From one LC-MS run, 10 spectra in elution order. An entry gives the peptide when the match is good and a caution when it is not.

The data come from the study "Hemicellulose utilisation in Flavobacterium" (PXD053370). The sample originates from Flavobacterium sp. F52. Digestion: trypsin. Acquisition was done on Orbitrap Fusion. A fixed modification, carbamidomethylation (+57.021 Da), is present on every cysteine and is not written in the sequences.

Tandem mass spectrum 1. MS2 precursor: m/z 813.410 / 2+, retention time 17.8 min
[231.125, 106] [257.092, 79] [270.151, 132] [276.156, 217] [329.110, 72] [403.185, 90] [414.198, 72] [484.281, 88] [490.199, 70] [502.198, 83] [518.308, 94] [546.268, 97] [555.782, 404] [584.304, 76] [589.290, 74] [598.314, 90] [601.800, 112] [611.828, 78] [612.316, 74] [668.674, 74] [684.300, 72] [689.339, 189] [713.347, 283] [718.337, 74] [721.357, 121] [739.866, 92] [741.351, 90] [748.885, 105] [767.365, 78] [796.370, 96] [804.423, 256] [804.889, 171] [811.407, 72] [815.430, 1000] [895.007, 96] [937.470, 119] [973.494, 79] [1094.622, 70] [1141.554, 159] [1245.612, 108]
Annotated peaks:
mz,ion
276.156,y2
689.339,y6
973.494,y9
555.782,y10++
612.316,y11++
713.347,y13++
403.185,b4
767.365,b7
937.470,b9
804.889,parent-NH3++
414.198,int(VAQN[+0.9840])
Peptide call: LSSDLHNAVVAQN[+0.9840]EK, fairly confident, 85%
Intensity explained: 32%
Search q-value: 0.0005
Order taken from the database: L1-S2, S3-D4, A8-V9, V10-N13, E14-K15

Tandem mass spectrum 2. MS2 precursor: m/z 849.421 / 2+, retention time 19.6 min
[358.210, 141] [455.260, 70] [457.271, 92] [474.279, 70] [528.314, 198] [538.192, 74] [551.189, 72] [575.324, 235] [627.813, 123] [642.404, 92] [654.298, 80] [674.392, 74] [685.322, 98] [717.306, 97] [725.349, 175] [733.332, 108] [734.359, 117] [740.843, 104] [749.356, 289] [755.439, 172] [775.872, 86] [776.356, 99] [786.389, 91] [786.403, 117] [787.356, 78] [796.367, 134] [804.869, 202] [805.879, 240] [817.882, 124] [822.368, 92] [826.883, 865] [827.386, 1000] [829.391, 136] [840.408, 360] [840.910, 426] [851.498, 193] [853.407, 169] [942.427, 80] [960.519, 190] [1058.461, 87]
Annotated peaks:
mz,ion
717.306,y5
942.427,y7
734.359,y12++
358.210,b3
457.271,b4
528.314,b5
755.439,b7
775.872,b13++
725.349,y12-H2O++
840.408,parent-NH3++
840.910,parent-NH3++ isotope
Peptide call: TKQVALNPQYDYEK as its M+1 isotope, doubtful, 25%; or TVQDYMGTQVTGGGRK, doubtful, 10%; or TVQDYMGTQVTGNRK, doubtful, 10%; or TKQVALNPQ[+0.9840]YDYEK, doubtful, 5%

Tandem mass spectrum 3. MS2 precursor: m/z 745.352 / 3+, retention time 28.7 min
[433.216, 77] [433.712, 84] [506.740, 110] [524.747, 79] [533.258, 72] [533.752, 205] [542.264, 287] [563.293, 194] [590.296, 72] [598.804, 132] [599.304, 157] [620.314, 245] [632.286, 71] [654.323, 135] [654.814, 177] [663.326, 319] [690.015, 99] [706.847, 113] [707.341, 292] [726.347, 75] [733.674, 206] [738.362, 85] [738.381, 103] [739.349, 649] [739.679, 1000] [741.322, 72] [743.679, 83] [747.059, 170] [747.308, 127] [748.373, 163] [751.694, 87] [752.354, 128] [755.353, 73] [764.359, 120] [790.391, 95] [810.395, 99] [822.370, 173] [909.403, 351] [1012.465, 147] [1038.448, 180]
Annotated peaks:
mz,ion
563.293,y5
620.314,y6
707.341,y7
822.370,y8
909.403,y9
1038.448,y10
810.395,y15++
433.216,b7++
506.740,b8++
542.264,b9++
598.804,b10++
663.326,b11++
706.847,b12++
764.359,b13++
533.258,b9-H2O++
533.752,b9-NH3++
590.296,b10-NH3++
654.323,b11-H2O++
654.814,b11-NH3++
755.353,b13-H2O++
739.349,parent-H2O+++
739.679,parent-NH3+++
599.304,b10++ isotope
Peptide call: QNKEN[+0.9840]HIFALESDSGGFSPR, tentative, 45%; or QN[+0.9840]KENHIFALESDSGGFSPR, tentative, 45%; or Q[+0.9840]NKENHIFALESDSGGFSPR, doubtful, 5%
The fragments leave the site open.

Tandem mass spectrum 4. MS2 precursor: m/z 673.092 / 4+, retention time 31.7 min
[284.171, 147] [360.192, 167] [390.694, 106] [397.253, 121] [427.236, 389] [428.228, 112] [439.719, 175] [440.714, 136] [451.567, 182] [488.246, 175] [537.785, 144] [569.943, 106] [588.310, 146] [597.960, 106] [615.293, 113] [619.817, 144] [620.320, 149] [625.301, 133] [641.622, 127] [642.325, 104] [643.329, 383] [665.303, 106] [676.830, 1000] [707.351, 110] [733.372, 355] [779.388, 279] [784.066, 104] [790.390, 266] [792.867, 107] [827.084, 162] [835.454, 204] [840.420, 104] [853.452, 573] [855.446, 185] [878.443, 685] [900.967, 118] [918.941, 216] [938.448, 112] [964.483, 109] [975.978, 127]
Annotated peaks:
mz,ion
284.171,y2
397.253,y3
643.329,y5
853.452,y7
427.236,y7++
642.325,b5
779.388,b6
878.443,b7
439.719,b7++
488.246,b8++
537.785,b9++
676.830,b11++
451.567,b11+++
733.372,b12++
790.390,b13++
569.943,b14+++
918.941,b15++
835.454,y7-H2O
964.483,y8-H2O
625.301,b5-NH3
360.192,int(PVY)
707.351,int(PLMDIH)
Peptide call: IEQRN[+0.9840]HVPVYDLNQEPLMDIHK, fairly confident, 90%; or IEQ[+0.9840]RNHVPVYDLNQEPLMDIHK, doubtful, 5%
The fragments leave the site open.
Intensity explained: 73%
Order taken from the database: I1-N5, Y10-D11, P16-L17, M18-D19, H21-K22

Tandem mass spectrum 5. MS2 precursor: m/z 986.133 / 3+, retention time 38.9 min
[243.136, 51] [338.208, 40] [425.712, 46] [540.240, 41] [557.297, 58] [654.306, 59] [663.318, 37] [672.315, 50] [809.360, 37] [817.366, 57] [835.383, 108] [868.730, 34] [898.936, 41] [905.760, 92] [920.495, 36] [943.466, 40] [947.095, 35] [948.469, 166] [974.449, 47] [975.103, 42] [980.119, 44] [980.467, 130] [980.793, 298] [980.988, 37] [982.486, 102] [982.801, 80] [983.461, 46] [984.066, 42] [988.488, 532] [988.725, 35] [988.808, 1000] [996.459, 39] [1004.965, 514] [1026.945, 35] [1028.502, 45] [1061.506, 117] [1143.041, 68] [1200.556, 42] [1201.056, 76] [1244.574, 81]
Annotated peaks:
mz,ion
425.712,y7++
540.240,y9++
663.318,y11++
898.936,y16++
1004.965,y18++
1061.506,y19++
1143.041,y20++
1200.556,y21++
243.136,b2
557.297,b5
672.315,b6
835.383,b7
948.469,b8
996.459,y18-NH3++
338.208,b3-H2O
654.306,b6-H2O
817.366,b7-H2O
1028.502,b9-NH3
980.119,parent-H2O+++
980.467,parent-NH3+++
980.793,parent-NH3+++ isotope
1201.056,y21++ isotope
Peptide call: ELINSDYIPDSGDVIFVNN[+0.9840]HLCAHGR, tentative, 55%; or ELINSDYIPDSGDVIFVN[+0.9840]NHLCAHGR, doubtful, 35%
The fragments leave the site open.

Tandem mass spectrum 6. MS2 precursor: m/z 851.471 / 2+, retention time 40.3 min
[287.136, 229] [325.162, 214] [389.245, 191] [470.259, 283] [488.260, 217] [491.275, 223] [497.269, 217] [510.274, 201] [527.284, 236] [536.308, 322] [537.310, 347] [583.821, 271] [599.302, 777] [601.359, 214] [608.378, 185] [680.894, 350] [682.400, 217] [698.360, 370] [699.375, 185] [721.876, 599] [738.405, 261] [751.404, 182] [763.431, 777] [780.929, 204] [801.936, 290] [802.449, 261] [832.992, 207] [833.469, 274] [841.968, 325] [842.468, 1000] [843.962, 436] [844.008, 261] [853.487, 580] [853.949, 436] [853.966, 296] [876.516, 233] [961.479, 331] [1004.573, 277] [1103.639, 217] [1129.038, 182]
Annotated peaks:
mz,ion
536.308,y4
763.431,y6
876.516,y7
1004.573,y8
1103.639,y9
680.894,y11++
738.405,y12++
470.259,b4
599.302,b5
698.360,b6
527.284,b9++
583.821,b10++
721.876,b12++
842.468,parent-H2O++
Peptide call: [+26.0157]-VTDKEVQINIFEIK, leaning, 65%

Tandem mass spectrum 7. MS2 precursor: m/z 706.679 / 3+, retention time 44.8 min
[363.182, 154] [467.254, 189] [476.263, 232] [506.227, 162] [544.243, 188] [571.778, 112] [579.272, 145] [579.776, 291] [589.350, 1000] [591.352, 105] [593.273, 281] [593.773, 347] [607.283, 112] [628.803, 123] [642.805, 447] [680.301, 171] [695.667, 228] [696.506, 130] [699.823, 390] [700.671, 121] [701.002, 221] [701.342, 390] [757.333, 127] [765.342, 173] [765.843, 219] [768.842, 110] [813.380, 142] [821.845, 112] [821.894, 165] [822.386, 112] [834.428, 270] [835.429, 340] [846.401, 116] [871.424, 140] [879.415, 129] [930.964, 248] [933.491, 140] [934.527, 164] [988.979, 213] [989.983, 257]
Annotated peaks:
mz,ion
363.182,y3
476.263,y4
589.350,y5
834.428,y7
933.491,y8
467.254,y8++
930.964,y17++
593.273,b12++
642.805,b13++
699.823,b14++
765.342,b15++
821.894,b16++
506.227,b10-H2O++
813.380,b16-NH3++
700.671,parent-H2O+++
701.002,parent-NH3+++
593.773,b12++ isotope
701.342,parent-NH3+++ isotope
765.843,b15++ isotope
Peptide call: AADGN[+0.9840]NDKLEGVVNMLIGMR, tentative, 45%; or AADGNN[+0.9840]DKLEGVVNMLIGMR, tentative, 40%
The fragments leave the site open.

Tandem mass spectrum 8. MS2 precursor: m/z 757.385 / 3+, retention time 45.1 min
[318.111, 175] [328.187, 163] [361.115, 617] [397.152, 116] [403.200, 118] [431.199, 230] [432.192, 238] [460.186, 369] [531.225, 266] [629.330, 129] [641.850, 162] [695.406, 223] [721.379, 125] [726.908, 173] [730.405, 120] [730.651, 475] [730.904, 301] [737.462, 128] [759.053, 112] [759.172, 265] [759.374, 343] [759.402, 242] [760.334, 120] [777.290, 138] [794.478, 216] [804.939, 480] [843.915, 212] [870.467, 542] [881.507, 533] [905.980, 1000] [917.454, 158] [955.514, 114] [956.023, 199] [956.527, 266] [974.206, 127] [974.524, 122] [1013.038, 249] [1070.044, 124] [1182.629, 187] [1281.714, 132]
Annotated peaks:
mz,ion
695.406,y6
794.478,y7
881.507,y8
1182.629,y11
1281.714,y12
804.939,y15++
870.467,y16++
905.980,y17++
955.514,y18++
1013.038,y19++
1070.044,y20++
361.115,b3
460.186,b4
531.225,b5
777.290,b7
432.192,a4
318.111,int(AMD)
328.187,int(DIV)
956.023,y18++ isotope
956.527,y18++ 2nd isotope
Peptide call: MNN[+0.9840]VAMDIVVDSVSVATTFKK, leaning, 65%; or MN[+0.9840]NVAMDIVVDSVSVATTFKK, doubtful, 30%
The fragments leave the site open.

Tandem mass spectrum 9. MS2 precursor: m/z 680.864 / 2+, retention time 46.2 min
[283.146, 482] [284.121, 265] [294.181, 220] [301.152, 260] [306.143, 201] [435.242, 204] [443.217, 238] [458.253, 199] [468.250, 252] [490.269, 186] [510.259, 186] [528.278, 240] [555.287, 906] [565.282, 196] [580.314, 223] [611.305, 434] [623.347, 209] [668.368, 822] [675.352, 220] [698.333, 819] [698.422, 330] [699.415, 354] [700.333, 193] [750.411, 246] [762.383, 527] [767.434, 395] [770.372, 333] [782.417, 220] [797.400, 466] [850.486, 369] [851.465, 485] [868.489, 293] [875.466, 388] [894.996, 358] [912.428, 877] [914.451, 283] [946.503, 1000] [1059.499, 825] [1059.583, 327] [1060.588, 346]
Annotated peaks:
mz,ion
294.181,y2
528.278,y4
675.352,y5
762.383,y6
875.466,y7
946.503,y8
1059.583,y9
623.347,y11++
301.152,b3
284.121,b3-NH3
468.250,b5-NH3
668.368,b7-NH3
306.143,int(SFA)
1060.588,y9 isotope
Peptide call: NSVLALSFAYKF as its M+1 isotope, fairly confident, 90%
Intensity explained: 34%
Order taken from the database: S2-V3, A9-Y10, K11-F12

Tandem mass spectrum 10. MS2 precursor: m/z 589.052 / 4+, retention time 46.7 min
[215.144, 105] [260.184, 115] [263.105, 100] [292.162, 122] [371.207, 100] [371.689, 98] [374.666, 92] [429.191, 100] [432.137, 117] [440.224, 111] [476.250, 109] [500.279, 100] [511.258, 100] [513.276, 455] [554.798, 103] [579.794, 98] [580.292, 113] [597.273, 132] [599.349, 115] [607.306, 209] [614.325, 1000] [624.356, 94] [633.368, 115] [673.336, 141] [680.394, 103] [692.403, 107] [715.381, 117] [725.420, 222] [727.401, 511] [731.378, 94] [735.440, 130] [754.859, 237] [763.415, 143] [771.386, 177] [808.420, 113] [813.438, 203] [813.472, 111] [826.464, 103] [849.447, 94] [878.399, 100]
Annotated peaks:
mz,ion
371.207,y3
513.276,y5
614.325,y6
727.401,y7
826.464,y8
Peptide call: YDDAQ[+0.9840]TIYKDLLSVLTAASHK, tentative, 60%; or YDDAQTIYKDLLSVLTAASHK as its M+1 isotope, doubtful, 10%
The extra dalton could be deamidation or an isotope peak.